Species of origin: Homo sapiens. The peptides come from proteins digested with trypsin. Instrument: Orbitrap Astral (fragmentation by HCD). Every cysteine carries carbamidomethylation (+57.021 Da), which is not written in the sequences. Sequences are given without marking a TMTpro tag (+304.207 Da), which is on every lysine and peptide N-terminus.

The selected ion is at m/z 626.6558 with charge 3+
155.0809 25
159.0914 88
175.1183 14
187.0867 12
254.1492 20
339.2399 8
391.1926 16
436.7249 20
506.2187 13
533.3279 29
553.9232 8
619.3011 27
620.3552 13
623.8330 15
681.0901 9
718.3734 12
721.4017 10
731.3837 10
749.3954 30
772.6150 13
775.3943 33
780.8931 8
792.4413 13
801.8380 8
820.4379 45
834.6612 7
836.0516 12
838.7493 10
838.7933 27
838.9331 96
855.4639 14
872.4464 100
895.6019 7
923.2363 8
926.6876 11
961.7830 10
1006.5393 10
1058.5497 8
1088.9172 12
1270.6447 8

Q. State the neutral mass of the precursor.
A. The value is 1876.946 Da, the product of (m/z − 1.00728) and 3.

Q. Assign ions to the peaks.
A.
m/z 155.0809: internal-PG
m/z 159.0914: immonium W
m/z 175.1183: y1
m/z 254.1492: internal-PGV
m/z 391.1926: y3
m/z 436.7249: y8++
m/z 506.2187: y4
m/z 533.3279: b2
m/z 619.3011: y5
m/z 620.3552: b3
m/z 718.3734: y6
m/z 721.4017: a4
m/z 731.3837: b4-H2O
m/z 749.3954: b4
m/z 775.3943: y7
m/z 792.4413: a5
m/z 820.4379: b5
m/z 872.4464: y8

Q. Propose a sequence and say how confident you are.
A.
1) LDSEAWPGVLDSER (0.99)

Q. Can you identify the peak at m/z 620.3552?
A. The annotation at m/z 620.3552 is b3, which stands for the first 3 residues (LDS), charge 1+.